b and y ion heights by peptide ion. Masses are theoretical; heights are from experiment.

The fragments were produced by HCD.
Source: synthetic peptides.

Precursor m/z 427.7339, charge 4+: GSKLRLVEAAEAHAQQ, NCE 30
145.061[0.104] b2+;147.076[0.703] y1+;271.674[0.103] b5++;328.216[0.129] b6++;377.750[0.399] b7++;
442.272[0.805] b8++;454.921[0.681] b13+++;477.790[1.000] b9++;478.600[0.235] b14+++;513.309[0.389] b10++;
521.286[0.458] b15+++;521.958[0.172] y14+++;542.341[0.070] b5+;554.268[0.065] y5+;577.830[0.447] b11++;
613.349[0.589] b12++;655.425[0.099] b6+;681.878[0.242] b13++;717.397[0.190] b14++;754.348[0.269] y7+;
754.493[0.123] b7+;883.536[0.165] b8+;954.573[0.136] b9+;1225.690[0.075] b12+

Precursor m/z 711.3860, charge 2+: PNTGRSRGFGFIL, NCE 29
132.102[0.127] y1+;212.103[0.374] b2+;245.186[0.329] y2+;313.151[0.098] b3+;385.207[0.203] b7++;
413.718[0.111] b8++;487.252[0.083] b9++;515.763[0.155] b10++;526.273[0.181] b5+;555.314[0.128] y10++;
589.297[0.472] b11++;605.838[0.280] y11++;613.305[0.106] b6+;645.839[1.000] b12++;653.366[0.097] y6+;
662.860[0.154] y12++;769.406[0.156] b7+;809.467[0.117] y7+;896.499[0.237] y8+

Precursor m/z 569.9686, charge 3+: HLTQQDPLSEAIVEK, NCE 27
147.113[0.054] y1+;240.632[0.068] b4++;251.150[0.168] b2+;276.155[0.075] y2+;304.661[0.100] b5++;
352.198[0.105] b3+;362.175[0.265] b6++;375.224[0.111] y3+;388.213[0.045] y7++;410.701[0.582] b7++;
467.243[0.037] b8++;480.257[0.276] b4+;488.308[0.079] y4+;493.282[0.751] y9++;510.759[0.036] b9++;
550.795[0.029] y10++;559.345[0.188] y5+;608.315[0.149] b5+;610.799[0.025] b11++;688.388[0.190] y6+;
723.342[0.965] b6+;775.420[1.000] y7+;820.395[0.095] b7+;888.504[0.183] y8+;933.479[0.072] b8+;
985.556[0.579] y9+;1100.583[0.071] y10+;1149.553[0.010] b10+;1220.591[0.016] b11+

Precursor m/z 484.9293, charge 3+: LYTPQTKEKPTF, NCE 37
166.086[0.184] y1+;267.134[0.214] y2+;277.155[0.174] b2+;364.187[0.611] y3+;378.202[0.023] b3+;
416.732[0.020] b7++;425.737[0.012] y7++;481.253[0.262] b8++;489.766[0.087] y8++;492.282[0.205] y4+;
538.293[1.000] y9++;545.301[0.012] b9++;588.817[0.211] y10++;603.314[0.048] b5+;621.324[0.116] y5+;
749.419[0.197] y6+;832.456[0.067] b7+;850.467[0.402] y7+;961.499[0.124] b8+;978.525[0.138] y8+;
1075.578[0.177] y9+

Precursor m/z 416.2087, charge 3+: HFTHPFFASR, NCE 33
175.119[0.313] y1+;262.124[0.083] b4++;262.151[0.056] y2+;285.135[0.460] b2+;310.651[0.037] b5++;
333.188[0.207] y3+;362.692[0.286] y6++;384.185[0.043] b6++;386.182[0.249] b3+;431.222[0.036] y7++;
457.719[0.039] b7++;480.257[1.000] y4+;523.241[0.260] b4+;555.280[0.031] y9++;627.325[0.662] y5+;
724.378[0.343] y6+;861.437[0.022] y7+

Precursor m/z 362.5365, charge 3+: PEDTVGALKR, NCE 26
152.111[0.003] y2++;175.119[0.167] y1+;208.653[0.079] y3++;227.103[0.097] b2+;244.171[0.076] y4++;
272.682[0.218] y5++;303.214[0.206] y2+;322.216[0.100] y6++;342.130[0.152] b3+;372.740[0.111] y7++;
416.298[0.284] y3+;430.253[0.205] y8++;443.177[0.336] b4+;487.335[0.172] y4+;494.775[0.227] y9++;
542.246[0.013] b5+;544.357[1.000] y5+;599.267[0.034] b6+;643.425[0.131] y6+;670.304[0.011] b7+;
744.473[0.049] y7+;859.500[0.011] y8+

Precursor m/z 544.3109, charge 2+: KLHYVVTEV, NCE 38
118.086[1.000] y1+;242.186[0.174] b2+;247.129[0.090] y2+;271.658[0.037] b4++;321.192[0.331] b5++;
348.177[0.107] y3+;370.726[0.108] b6++;379.245[0.494] b3+;421.250[0.071] b7++;542.309[0.646] b4+;
641.377[0.901] b5+;740.445[0.444] b6+;841.493[0.201] b7+;970.536[0.081] b8+

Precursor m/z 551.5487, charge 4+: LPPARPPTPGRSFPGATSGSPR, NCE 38
175.119[0.036] y1+;211.144[0.042] b2+;272.172[0.011] y2+;359.204[0.010] y3+;415.212[0.023] y9++;
416.225[0.022] y4+;503.257[0.035] y5+;510.284[0.005] b15+++;556.953[0.017] y17+++;604.305[0.026] y6+;
608.987[0.007] y18+++;632.666[0.040] y19+++;644.674[0.010] b20+++;665.017[1.000] y20+++;675.342[0.010] y7+;
687.350[0.046] y14++;697.368[0.126] y21+++;732.363[0.019] y8+;737.873[0.006] y15++;786.400[0.022] y16++;
829.416[0.047] y9+;834.926[0.148] y17++;976.485[0.009] y10+;1063.517[0.010] y11+

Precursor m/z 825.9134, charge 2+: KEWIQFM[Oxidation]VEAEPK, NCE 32
147.113[0.146] y1+;244.166[1.000] y2+;258.145[0.091] b2+;373.208[0.029] y3+;490.239[0.042] b7++;
557.308[0.101] b4+;573.288[0.066] y5+;672.356[0.065] y6+;685.367[0.070] b5+;819.392[0.055] y7+;
832.435[0.073] b6+;966.460[0.102] y8+;1078.539[0.063] b8+;1094.519[0.128] y9+;1207.582[0.095] b9+;
1207.603[0.095] y10+;1278.619[0.035] b10+;1407.661[0.075] b11+;1522.725[0.025] y12+

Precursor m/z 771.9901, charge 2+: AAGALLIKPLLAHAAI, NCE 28
132.102[0.013] y1+;143.081[0.039] b2+;200.103[0.106] b3+;203.139[0.009] y2+;271.140[0.304] b4+;
274.176[0.020] y3+;384.224[0.444] b5+;411.235[0.221] y4+;467.298[0.016] y9++;482.272[0.095] y5+;
497.308[0.555] b6+;523.840[0.006] y10++;531.358[0.006] b11++;566.876[0.015] b12++;580.382[0.048] y11++;
595.356[0.033] y6+;610.392[0.254] b7+;635.406[0.728] b13++;636.924[0.093] y12++;670.924[1.000] b14++;
672.442[0.022] y13++;700.953[0.082] y14++;706.443[0.819] b15++;708.440[0.008] y7+;736.472[0.026] y15++;
738.487[0.034] b8+;805.493[0.284] y8+;835.540[0.007] b9+;933.588[0.251] y9+;948.624[0.015] b10+;
1046.672[0.209] y10+;1061.708[0.046] b11+;1132.745[0.215] b12+;1159.756[0.138] y11+;1269.804[0.019] b13+;
1272.840[0.049] y12+;1343.877[0.004] y13+;1400.899[0.005] y14+

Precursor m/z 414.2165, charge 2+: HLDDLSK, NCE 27
147.113[1.000] y1+;234.145[0.560] y2+;251.150[0.456] b2+;481.204[0.765] b4+;594.288[0.670] b5+;
690.367[0.920] y6+